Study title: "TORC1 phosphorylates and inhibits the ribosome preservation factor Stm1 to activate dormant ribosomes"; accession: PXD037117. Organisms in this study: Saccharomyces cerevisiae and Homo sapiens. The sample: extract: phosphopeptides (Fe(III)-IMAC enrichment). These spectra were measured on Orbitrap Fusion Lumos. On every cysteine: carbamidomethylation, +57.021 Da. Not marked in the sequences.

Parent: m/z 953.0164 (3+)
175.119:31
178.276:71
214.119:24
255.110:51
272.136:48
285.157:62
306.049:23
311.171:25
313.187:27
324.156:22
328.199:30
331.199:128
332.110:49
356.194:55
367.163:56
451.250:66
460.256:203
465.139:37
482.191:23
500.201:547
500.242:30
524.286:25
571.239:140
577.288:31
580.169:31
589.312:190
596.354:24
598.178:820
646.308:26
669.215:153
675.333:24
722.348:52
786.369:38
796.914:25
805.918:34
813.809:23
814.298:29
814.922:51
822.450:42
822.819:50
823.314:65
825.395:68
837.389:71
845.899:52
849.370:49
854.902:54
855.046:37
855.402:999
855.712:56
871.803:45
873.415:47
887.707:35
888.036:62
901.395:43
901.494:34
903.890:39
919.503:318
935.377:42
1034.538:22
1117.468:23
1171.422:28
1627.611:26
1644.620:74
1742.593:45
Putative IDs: no reliable match